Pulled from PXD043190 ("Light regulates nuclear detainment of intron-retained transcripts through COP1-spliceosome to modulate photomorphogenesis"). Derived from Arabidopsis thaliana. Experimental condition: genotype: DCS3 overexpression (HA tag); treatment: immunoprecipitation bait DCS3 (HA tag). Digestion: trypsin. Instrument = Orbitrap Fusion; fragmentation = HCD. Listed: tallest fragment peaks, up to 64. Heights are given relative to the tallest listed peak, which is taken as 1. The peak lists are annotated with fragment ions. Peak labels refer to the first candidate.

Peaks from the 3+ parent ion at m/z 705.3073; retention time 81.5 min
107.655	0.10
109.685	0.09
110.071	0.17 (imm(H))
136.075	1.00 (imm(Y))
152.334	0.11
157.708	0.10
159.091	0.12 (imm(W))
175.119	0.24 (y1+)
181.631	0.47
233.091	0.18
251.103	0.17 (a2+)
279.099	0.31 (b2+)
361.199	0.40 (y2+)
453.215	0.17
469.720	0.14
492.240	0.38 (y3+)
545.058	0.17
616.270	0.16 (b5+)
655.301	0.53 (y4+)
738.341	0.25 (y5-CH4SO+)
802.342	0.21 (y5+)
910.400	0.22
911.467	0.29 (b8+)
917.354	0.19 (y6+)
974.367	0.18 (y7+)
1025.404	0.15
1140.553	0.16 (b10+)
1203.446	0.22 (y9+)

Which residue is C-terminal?
The residue is arginine (R).

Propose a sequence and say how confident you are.
YDISHPVVNDGDM(ox)YMWR
Reliability: high, 98%

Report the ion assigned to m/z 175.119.
At m/z 175.119: y1+, corresponding to the last residue (R), charge 1+.

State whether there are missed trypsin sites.
Zero missed sites.

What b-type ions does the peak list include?
b2, b5, b8 and b10.